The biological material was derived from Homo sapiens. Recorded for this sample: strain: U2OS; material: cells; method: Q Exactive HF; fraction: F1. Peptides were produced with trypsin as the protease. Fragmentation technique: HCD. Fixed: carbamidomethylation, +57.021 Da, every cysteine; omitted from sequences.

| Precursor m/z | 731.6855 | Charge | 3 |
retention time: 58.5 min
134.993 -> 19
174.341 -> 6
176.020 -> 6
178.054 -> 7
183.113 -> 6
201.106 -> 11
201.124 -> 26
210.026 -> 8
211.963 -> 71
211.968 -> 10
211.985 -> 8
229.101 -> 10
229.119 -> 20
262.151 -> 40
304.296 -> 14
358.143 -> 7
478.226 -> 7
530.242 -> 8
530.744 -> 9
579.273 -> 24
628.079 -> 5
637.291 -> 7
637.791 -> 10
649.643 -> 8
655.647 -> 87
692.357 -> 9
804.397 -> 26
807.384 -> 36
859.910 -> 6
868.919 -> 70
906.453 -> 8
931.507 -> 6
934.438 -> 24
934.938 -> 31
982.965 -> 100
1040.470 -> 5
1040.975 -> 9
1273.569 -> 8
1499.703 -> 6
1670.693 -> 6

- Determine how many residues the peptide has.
  Residue count: 19.

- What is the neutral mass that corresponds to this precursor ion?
  2192.035 Da, calculated as (m/z − 1.00728) × 3.

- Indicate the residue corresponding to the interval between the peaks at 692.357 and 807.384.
  Taking the difference yields 115.027, in agreement with asparagine (N) with deamidation, residue mass 115.027.

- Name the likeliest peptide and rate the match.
  LDPMESVREETVN[+0.9840]LTTDSR
P(correct): 99%

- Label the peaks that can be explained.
  y17^2 at 982.97; y17^3 at 655.65; y15^2 at 868.92; y2 at 262.15; y7 at 807.38; y16^2 isotope at 934.94; y14^2 at 804.40; a2 at 201.12; y5 at 579.27; y16^2 at 934.44; b2 at 229.12; internal PM-CO at 201.11; internal PM at 229.10; y6 at 692.36; y18^2 isotope at 1040.98; y8 at 906.45; y4 at 478.23; internal PME at 358.14; y15-H2O^2 at 859.91; y18^2 at 1040.47